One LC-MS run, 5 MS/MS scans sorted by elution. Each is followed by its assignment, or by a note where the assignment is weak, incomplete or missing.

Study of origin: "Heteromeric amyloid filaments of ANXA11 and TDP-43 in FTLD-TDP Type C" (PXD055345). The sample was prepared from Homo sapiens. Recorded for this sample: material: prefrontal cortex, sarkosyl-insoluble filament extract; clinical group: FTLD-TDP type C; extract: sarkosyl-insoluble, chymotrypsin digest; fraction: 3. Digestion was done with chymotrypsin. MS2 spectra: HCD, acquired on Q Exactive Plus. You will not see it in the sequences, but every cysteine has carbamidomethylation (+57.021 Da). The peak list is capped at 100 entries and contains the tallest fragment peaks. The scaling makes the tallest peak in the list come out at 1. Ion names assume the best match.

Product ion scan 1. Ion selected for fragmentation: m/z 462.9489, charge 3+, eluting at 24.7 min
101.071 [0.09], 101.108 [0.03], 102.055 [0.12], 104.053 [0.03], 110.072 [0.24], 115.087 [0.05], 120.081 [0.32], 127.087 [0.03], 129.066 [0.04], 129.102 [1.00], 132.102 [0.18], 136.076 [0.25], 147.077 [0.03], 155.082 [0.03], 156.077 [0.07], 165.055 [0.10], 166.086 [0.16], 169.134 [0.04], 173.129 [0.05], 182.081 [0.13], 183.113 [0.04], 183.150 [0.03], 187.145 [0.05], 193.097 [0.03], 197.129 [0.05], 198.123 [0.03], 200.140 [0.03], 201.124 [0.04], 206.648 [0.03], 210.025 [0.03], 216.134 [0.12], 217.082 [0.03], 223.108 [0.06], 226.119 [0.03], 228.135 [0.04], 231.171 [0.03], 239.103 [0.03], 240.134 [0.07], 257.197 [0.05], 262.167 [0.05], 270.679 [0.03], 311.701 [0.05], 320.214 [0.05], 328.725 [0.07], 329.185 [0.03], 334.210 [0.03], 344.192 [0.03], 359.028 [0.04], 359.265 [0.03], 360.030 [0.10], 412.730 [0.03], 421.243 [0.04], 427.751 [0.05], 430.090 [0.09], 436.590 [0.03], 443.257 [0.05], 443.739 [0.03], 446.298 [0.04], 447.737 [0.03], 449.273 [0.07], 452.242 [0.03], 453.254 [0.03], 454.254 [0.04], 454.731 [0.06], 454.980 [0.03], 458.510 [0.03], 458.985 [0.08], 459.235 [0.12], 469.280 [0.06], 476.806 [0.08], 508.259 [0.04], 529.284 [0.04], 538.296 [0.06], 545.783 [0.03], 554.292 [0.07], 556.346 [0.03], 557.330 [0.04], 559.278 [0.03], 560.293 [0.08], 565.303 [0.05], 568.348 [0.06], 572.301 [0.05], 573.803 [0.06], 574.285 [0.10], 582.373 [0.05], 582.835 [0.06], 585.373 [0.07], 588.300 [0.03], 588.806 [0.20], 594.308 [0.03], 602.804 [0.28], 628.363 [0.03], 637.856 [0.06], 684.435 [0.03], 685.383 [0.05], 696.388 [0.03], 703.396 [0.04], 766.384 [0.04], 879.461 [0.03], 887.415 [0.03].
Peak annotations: y1 at 132.102, y2 at 231.171, y3 at 359.265, y4 at 446.298, y6 at 703.396, b2 at 257.197, b2 2+ at 129.102, b5 at 585.373, b6 at 684.435, y5-H2O at 556.346, y5-NH3 at 557.330, y6-H2O at 685.383, b5-NH3 at 568.348, b6-NH3 2+ at 334.210, a1 at 101.108, TVQ internal at 329.185, QSK internal at 344.192, immonium Q at 101.071, immonium E at 102.055
Putative peptide: KKTVQVEQSKVL
How sure: 0.99
Error: +0.5 ppm; Share of listed intensity explained: 28%

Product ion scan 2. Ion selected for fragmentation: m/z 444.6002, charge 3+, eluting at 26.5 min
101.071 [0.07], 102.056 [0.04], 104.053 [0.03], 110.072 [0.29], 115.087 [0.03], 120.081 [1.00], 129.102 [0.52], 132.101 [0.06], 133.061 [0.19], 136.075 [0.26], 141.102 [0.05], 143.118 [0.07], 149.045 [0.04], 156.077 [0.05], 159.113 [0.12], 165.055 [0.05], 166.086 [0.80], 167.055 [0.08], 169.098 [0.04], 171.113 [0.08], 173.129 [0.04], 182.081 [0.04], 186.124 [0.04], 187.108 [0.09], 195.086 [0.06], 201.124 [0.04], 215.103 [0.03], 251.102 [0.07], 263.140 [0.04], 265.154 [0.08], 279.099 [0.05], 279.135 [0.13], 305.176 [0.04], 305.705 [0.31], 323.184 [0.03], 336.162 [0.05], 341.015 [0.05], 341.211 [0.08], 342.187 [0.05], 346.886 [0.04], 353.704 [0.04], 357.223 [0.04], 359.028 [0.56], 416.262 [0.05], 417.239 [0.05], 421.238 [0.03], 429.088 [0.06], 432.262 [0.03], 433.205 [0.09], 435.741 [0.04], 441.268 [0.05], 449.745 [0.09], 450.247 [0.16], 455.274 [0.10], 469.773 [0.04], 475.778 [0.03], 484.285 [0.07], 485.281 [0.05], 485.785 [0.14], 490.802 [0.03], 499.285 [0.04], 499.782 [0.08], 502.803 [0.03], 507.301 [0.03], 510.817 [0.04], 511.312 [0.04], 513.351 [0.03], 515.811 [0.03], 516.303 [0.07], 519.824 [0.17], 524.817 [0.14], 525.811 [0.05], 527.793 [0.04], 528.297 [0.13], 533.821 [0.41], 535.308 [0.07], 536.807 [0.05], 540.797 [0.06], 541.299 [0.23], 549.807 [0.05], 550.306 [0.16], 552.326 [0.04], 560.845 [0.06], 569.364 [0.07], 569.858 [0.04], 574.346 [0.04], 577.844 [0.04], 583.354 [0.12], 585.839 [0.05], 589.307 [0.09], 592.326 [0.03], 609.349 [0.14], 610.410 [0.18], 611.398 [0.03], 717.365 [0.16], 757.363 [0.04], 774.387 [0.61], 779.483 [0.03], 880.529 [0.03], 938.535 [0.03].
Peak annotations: y1 at 166.086, y2 at 265.154, b2 at 186.124, b3 at 323.184, b5 at 552.326, b7 at 779.483, b8 at 880.529, b9 2+ at 484.285, b10 2+ at 533.821, b11 2+ at 583.354, b2-NH3 at 169.098, b3-H2O at 305.176, b5-NH3 at 535.308, b8-NH3 2+ at 432.262, b9-NH3 2+ at 475.778, b10-H2O 2+ at 524.817, b11-H2O 2+ at 574.346, immonium H at 110.072, immonium F at 120.081
Putative peptide: KGHTKKVTSVVF isolated at M+1
How sure: 0.99
Share of listed intensity explained: 31%

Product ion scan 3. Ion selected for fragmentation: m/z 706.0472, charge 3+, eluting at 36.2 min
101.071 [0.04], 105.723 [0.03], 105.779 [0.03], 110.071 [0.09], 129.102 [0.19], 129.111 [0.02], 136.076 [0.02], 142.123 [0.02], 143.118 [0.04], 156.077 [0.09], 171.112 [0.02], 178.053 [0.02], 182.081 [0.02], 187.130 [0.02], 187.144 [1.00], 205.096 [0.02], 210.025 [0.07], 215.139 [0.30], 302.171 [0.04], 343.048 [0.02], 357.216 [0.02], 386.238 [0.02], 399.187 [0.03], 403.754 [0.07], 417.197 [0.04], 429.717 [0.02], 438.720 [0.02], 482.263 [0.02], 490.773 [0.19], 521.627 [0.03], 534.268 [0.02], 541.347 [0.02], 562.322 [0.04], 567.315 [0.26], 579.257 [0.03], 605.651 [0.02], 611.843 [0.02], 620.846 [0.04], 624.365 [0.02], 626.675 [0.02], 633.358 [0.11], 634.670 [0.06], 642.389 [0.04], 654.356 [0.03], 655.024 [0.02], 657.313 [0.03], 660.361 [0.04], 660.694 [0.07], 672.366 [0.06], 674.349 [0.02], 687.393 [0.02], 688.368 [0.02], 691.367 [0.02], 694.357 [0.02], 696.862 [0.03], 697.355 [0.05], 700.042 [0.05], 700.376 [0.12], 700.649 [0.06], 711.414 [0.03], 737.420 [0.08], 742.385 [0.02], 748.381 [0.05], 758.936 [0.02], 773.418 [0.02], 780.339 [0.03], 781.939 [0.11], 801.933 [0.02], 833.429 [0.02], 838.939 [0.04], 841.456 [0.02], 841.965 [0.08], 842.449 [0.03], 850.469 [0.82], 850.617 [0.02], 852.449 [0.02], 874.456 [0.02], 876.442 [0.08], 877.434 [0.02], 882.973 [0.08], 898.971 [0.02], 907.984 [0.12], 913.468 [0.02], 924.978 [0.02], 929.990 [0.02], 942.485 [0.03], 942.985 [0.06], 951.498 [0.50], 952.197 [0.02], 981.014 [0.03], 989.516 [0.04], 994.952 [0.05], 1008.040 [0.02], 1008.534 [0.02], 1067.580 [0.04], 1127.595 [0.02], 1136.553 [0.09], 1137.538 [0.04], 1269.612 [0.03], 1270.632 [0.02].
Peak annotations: y1 at 156.077, y4 at 562.322, y5 at 633.358, y6 at 748.381, y7 at 876.442, y7 2+ at 438.720, y8 at 989.516, y12 2+ at 737.420, y13 2+ at 801.933, y14 2+ at 850.469, y15 2+ at 907.984, y16 2+ at 951.498, y16 3+ at 634.670, y17 2+ at 1008.040, y17 3+ at 672.366, b2 at 215.139, b3 at 302.171, b4 at 417.197, b10 at 1127.595, b11 2+ at 620.846, b13 2+ at 742.385, y7-H2O 2+ at 429.717, y14-H2O 2+ at 841.456, y14-NH3 2+ at 841.965, y15-H2O 2+ at 898.971, y16-H2O 2+ at 942.485, y16-NH3 2+ at 942.985, b4-H2O at 399.187, b11-H2O 2+ at 611.843, a2 at 187.144, precursor-H2O 3+ at 700.042, precursor-NH3 3+ at 700.376, PETRVK internal at 711.414, immonium Q at 101.071, immonium H at 110.071, y17 2+ iso1 at 1008.534
Putative peptide: TLSDPETRVKIQDAHRLH
How sure: 0.99
Error: +0.6 ppm; Share of listed intensity explained: 63%

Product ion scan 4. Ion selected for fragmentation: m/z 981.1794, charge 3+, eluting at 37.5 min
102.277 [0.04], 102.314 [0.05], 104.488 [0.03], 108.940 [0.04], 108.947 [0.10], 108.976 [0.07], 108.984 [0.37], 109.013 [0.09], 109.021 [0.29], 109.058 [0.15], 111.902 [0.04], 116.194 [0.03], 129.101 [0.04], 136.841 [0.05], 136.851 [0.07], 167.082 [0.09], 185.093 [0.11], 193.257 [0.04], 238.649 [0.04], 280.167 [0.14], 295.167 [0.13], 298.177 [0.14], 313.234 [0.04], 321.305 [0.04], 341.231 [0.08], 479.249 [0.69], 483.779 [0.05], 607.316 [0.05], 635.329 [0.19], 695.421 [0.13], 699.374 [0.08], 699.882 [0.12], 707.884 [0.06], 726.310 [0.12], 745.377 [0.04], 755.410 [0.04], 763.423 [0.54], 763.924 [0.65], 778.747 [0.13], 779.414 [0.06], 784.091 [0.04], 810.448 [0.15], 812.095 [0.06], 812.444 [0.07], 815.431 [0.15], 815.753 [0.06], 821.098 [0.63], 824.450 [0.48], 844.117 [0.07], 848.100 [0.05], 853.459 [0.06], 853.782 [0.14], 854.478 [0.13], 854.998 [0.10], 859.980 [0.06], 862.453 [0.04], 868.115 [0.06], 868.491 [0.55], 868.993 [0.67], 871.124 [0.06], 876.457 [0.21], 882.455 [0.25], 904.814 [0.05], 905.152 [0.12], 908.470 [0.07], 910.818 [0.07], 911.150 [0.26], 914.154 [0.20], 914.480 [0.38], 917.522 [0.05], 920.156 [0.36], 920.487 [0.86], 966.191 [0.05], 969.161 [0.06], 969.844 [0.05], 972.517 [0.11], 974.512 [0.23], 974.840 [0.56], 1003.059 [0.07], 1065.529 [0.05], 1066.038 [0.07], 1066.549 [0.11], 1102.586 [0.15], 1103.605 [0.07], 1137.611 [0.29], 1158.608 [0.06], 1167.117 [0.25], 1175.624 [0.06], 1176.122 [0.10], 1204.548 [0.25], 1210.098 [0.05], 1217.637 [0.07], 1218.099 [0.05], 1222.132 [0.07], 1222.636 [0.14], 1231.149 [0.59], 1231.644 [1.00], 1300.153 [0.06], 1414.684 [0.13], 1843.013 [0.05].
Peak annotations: y2 at 295.167, y4 at 479.249, y5 at 607.316, y11 at 1204.548, y13 at 1414.684, y19 2+ at 1065.529, y23 2+ at 1300.153, b3 at 341.231, b6 at 695.421, b7 at 810.448, b8 2+ at 483.779, b11 2+ at 635.329, b12 2+ at 699.374, b13 2+ at 763.423, b15 2+ at 868.491, b20 2+ at 1102.586, b21 2+ at 1167.117, b22 2+ at 1231.149, b15-NH3 2+ at 859.980, b21-NH3 2+ at 1158.608, b22-H2O 2+ at 1222.132, b22-NH3 2+ at 1222.636, a3 at 313.234, precursor-H2O 3+ at 974.512, precursor-NH3 3+ at 974.840, PSL-H2O internal at 280.167, PSL internal at 298.177, b12 2+ iso1 at 699.882, b13 2+ iso1 at 763.924, b15 2+ iso1 at 868.993, y19 2+ iso1 at 1066.038, y19 2+ iso2 at 1066.549, b22 2+ iso1 at 1231.644
Putative peptide: IARKPEDRSSEKKPLPGNAEEQPSLY isolated at M+2
How sure: 0.90
Share of listed intensity explained: 49%

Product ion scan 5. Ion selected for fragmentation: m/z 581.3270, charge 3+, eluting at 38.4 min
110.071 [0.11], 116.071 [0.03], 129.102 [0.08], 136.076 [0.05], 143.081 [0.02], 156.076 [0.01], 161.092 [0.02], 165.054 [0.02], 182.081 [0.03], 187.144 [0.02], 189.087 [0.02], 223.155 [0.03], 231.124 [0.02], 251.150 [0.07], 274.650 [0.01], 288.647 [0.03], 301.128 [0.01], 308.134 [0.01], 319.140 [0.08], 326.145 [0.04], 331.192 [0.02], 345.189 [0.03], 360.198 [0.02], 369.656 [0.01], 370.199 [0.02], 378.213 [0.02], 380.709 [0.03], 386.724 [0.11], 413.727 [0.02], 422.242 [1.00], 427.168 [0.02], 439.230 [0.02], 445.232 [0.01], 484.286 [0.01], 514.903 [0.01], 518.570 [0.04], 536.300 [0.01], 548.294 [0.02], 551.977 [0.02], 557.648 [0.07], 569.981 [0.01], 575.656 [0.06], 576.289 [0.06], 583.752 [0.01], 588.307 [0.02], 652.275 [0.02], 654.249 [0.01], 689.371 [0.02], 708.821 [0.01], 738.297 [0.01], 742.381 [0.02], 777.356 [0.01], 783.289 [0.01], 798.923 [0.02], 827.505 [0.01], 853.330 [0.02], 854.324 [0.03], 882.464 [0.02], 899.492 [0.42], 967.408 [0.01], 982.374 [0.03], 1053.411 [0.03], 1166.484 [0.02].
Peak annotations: y3 at 360.198, y5 at 588.307, y7 2+ at 422.242, y9 2+ at 536.300, b8 at 899.492, y7-NH3 2+ at 413.727, y13-NH3 2+ at 742.381, y14-NH3 2+ at 798.923, b8-NH3 at 882.464, precursor-NH3 3+ at 575.656, IDVR internal at 484.286
Putative peptide: KISGREIDVRLDRNA
How sure: 0.45
Close rivals: KLSGREIDVRIDRNA 0.45